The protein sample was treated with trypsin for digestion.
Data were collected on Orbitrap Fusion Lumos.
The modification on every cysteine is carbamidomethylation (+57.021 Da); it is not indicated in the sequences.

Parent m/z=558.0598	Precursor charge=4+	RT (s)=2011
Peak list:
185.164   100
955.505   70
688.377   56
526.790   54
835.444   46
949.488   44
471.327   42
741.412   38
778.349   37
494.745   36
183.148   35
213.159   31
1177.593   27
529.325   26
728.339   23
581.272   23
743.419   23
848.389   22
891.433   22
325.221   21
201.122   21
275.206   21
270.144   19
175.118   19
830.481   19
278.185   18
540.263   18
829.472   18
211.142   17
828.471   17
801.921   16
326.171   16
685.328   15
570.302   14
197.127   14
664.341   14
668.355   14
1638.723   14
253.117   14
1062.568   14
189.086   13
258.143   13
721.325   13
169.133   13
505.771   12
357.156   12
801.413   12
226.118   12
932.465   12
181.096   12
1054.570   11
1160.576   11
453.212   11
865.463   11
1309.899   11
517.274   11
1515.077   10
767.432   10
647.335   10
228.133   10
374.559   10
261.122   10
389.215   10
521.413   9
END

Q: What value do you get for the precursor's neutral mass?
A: 2228.210 Da, where the mass equals 4 times (m/z − 1.00728).

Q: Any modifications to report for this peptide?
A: No.

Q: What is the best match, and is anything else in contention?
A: IVSTVKPDLVDINFGCPVKK
Match confidence: 0.99
Other possibilities: none

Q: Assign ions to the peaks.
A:
185.164  a2
688.377  y6
835.444  y7
949.488  y8
471.327  y4
213.159  b2
1177.593  y10
325.221  VKP internal
275.206  y2
540.263  PDLVD internal
801.921  y14 2+ M+1
326.171  PDL internal
1062.568  y9
357.156  CPV internal
801.413  y14 2+
932.465  y8-NH3
1160.576  y10-NH3
865.463  y15 2+

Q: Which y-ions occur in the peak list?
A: y2, y4, y6, y7, y8, y9, y10, y14 and y15.

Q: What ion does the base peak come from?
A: The peak at m/z 185.164 belongs to a2, i.e. the first 2 residues (IV), charge 1+, minus CO.